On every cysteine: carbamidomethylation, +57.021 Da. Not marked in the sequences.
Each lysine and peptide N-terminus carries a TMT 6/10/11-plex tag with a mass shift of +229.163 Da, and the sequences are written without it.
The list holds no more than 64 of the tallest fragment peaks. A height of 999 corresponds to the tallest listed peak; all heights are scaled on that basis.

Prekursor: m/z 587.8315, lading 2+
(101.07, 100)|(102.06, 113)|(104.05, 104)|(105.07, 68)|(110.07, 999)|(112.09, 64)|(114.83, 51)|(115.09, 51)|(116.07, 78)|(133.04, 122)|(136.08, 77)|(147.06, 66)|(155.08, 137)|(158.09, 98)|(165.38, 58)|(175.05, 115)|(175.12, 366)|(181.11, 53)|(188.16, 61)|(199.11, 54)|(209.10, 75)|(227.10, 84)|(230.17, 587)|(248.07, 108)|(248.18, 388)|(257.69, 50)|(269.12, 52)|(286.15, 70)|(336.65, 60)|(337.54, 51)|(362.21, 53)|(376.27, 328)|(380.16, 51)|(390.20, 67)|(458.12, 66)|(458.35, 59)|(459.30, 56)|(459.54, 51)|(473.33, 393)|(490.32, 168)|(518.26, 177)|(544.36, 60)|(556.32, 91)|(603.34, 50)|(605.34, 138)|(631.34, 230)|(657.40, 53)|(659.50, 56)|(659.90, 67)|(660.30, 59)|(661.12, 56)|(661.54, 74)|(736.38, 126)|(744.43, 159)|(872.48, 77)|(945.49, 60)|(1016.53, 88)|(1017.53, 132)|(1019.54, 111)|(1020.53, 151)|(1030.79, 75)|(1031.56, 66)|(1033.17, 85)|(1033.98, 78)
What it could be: {"CQLLQQR": "99%"}
Explained intensity: 28%
Backbone bonds with an ion: 6 of 6
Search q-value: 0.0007
Residues the ladder does not order: none
Identified fragments: 175.12 is y1, 657.40 is y5, 390.20 is b1, 518.26 is b2, 631.34 is b3, 744.43 is b4, 872.48 is b5, 158.09 is y1-NH3, 286.15 is y2-NH3, 362.21 is a1, 603.34 is a3, 101.07 is imm Q, 112.09 is imm R-NH3, 133.04 is imm C(cam), 230.17 is intact tag

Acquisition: Sample from Mus musculus. Primary mouse lung fibroblasts were adapted for two weeks to different temperatures and medium osmolarities to study proteome and phosphoproteome adaptation to changes in water potential. Ten samples (five conditions in duplicate) were TMT-labelled, pooled and fractionated. Conditions of this sample: material: primary lung fibroblasts; tmt channels: control, hypoosmotic, hyperosmotic, low temperature, high temperature (duplicates) mixed in one run. Digestion enzyme: trypsin. MS instrument: Q Exactive | fragmentation: HCD.